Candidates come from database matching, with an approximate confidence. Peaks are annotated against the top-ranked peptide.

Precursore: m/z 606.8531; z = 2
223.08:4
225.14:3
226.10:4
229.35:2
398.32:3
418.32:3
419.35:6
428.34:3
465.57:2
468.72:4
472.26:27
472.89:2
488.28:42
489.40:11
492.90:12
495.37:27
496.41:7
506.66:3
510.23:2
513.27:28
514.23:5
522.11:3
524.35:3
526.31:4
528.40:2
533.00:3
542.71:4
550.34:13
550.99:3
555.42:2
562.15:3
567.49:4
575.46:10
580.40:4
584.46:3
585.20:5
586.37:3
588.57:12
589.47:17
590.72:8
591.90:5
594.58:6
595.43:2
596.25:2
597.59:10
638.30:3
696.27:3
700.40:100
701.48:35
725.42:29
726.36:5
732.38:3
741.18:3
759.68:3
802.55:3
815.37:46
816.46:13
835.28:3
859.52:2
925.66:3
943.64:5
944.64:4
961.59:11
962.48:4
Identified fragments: 398.32 [b4] | 472.26 [y8^2] | 488.28 [y4] | 489.40 [y4+i] | 495.37 [b5-H2O] | 496.41 [b5-H2O+i] | 513.27 [b5] | 514.23 [b5+i] | 550.34 [y10^2] | 597.59 [prec-H2O^2] | 700.40 [y6] | 701.48 [y6+i] | 725.42 [b7] | 726.36 [b7+i] | 815.37 [y7] | 816.46 [y7+i]
Putative peptide: LGVKDPDVITR - firm, 99%
Mods: none; Backbone bonds with an ion: 5 of 10; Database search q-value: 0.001; Protein match: cysteine--tRNA ligase (Tb06.3A7.350, Q585F2); Order not fixed by the main ion series: G2-V3, P6-D7, V8-R11

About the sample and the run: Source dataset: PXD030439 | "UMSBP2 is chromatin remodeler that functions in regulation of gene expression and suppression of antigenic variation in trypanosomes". Biological source: Trypanosoma brucei. Sample conditions: material: cell lysate; treatment: affinity pull-down with TbUMSBP2 bait; extract: high-salt eluate, SDS-PAGE gel band, tryptic digest. Enzyme: trypsin. Instrument = LTQ Orbitrap; fragmentation = CID. Fragments were measured at unit resolution, so match them within 0.5 m/z.